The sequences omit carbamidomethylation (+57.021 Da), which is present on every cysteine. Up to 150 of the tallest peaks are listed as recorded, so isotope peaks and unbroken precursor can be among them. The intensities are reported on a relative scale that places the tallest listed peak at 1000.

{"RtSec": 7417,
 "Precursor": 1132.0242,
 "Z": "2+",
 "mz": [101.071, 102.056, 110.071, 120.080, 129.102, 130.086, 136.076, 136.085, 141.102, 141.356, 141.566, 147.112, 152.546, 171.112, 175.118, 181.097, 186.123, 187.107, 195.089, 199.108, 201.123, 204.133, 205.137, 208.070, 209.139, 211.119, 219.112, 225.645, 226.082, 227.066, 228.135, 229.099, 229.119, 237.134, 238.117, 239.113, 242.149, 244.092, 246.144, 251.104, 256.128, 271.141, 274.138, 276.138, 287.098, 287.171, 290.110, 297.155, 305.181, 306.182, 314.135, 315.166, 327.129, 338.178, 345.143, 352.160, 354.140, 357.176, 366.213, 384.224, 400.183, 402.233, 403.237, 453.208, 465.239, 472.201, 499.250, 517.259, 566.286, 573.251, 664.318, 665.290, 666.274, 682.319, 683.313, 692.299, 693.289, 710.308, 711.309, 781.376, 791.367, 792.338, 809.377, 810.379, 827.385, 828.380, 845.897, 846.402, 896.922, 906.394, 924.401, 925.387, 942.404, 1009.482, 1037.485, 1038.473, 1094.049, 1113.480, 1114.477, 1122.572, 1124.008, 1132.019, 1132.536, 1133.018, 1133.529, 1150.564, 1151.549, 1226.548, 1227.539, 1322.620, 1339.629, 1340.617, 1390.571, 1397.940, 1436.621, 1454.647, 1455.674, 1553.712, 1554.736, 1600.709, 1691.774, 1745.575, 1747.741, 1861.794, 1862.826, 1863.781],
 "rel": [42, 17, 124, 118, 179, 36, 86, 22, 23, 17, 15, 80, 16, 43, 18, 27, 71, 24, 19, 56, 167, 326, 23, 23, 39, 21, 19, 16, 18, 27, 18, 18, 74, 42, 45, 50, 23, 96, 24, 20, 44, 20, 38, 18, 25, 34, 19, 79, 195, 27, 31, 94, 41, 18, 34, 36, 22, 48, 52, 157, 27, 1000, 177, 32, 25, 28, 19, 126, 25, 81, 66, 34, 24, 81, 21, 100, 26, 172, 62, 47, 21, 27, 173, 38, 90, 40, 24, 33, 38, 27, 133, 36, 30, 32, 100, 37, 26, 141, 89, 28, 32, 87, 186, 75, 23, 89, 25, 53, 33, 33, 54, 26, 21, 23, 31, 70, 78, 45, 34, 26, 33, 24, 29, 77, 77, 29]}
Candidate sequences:
  DIQDTHVDLLGNDYFDPTGK (confidence 0.99)
Modified residues: none
Monoisotopic mass: 2262.0441 Da
Cleavages seen: 17 of 19
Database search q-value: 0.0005
Order not fixed by the main ion series: D1-I2, G11-N12
Interpreted peaks:
101.07: imm. Q
110.07: imm. H
120.08: imm. F
129.10: y1-18
130.09: y1-17
136.08: imm. Y
147.11: y1
171.11: int. LG
181.10: int. PT-18
186.12: y2-18
187.11: y2-17
199.11: int. PT
201.12: a2
204.13: y2
205.14: y2 iso1
209.14: int. HV-28
211.12: int. TH-28
229.12: b2
237.13: int. HV
238.12: int. PTG-18
239.11: int. TH
242.15: int. IQ
244.09: int. QD
256.13: int. PTG
287.10: int. GND
287.17: y3-18
305.18: y3
306.18: y3 iso1
314.14: int. DPT
338.18: int. THV
352.16: int. HVD
354.14: int. DTH
357.18: b3
384.22: y4-18
400.18: int. LGND
402.23: y4
403.24: y4 iso1
453.21: int. DTHV
472.20: b4
499.25: y5-18
517.26: y5
573.25: b5
664.32: y6
692.30: b6-18
693.29: b6-17
710.31: b6
711.31: b6 iso1
781.38: a7
791.37: b7-18
792.34: b7-17
809.38: b7
810.38: b7 iso1
827.39: y7
845.90: y15(2+)
846.40: y15(2+) iso1
906.39: b8-18
924.40: b8
925.39: y8-17
942.40: y8
1037.49: b9
1113.48: y10
1114.48: y10 iso1
1122.57: a10
1132.02: p(2+)
1150.56: b10
1226.55: y11
1322.62: y12-17
1339.63: y12
1454.65: y13
1553.71: y14
1861.79: b16

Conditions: Digest: trypsin. Fragmentation: HCD; instrument: Q Exactive.